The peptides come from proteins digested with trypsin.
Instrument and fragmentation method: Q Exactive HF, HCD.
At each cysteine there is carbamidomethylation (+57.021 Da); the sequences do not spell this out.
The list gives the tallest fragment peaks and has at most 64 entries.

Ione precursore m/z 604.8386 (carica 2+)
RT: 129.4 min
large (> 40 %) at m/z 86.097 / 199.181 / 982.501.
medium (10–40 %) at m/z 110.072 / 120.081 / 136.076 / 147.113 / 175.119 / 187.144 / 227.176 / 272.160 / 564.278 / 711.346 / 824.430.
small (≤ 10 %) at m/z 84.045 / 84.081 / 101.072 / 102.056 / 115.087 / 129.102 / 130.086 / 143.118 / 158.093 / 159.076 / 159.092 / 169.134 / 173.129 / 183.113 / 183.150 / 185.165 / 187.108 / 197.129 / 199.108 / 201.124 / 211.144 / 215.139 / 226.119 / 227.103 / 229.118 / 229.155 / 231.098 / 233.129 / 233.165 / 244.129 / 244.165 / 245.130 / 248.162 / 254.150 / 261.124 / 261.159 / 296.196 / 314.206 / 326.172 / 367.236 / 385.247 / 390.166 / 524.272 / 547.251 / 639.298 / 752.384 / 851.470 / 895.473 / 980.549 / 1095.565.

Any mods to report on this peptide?
None.

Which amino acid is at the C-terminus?
That is arginine (R).

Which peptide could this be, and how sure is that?
- LISALFPYER [almost certain, 99%]

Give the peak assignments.
immonium E-18 at 84.045, immonium L/I at 86.097, immonium E at 102.056, immonium F at 120.081, immonium Y at 136.076, y1-17 at 158.093, internal-SA at 159.076, internal-IS-28 at 173.129, y1 at 175.119, internal-IS-18 at 183.113, a2 at 199.181, internal-IS at 201.124, b2 at 227.176, internal-PY-28 at 233.129, internal-LF-28 at 233.165, internal-FP at 245.130, internal-ISA-18 at 254.150, internal-PY at 261.124, internal-LF at 261.159, internal-ISA at 272.160, b3-18 at 296.196, b3 at 314.206, b4-18 at 367.236, b4 at 385.247, internal-PYE at 390.166, y4-17 at 547.251, y4 at 564.278, y5 at 711.346, y6 at 824.430, y7 at 895.473, y8 at 982.501

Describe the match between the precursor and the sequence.
theoretical_mz=604.8373; error=+2.1 ppm.

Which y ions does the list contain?
y1, y4, y5, y6, y7 and y8.